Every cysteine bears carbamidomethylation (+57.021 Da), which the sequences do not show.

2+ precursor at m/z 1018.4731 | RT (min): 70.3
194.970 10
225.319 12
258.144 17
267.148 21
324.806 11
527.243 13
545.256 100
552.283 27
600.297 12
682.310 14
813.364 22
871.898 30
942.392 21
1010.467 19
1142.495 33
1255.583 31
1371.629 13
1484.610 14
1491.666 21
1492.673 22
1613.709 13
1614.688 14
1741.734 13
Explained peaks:
545.26 y5
682.31 y6
813.36 y7
942.39 y8
1142.50 y10
1255.58 y11
1613.71 y14
552.28 b4
1491.67 b12
258.14 y2-H2O
527.24 y5-H2O
871.90 b15-H2O^2
267.15 a2
1492.67 b12 isotope
Suggested sequence: FFKENDISIEMHPGDEK, very strong, 99%
Modifications: none
Chemical formula: C90H134N22O30S
Precursor mass error: -2.0 ppm
Bond coverage: 8 of 16
Species: Bacillus atrophaeus
Neutral mass: 2034.932 Da

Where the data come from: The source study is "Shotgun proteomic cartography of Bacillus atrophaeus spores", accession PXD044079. Source organism: Bacillus atrophaeus ATCC 9372. Sample details: strain: ATCC 9372; material: spores; extract: SDS-PAGE single band, trypsin digest. Protein cleavage by trypsin. Data acquired on Q Exactive HF.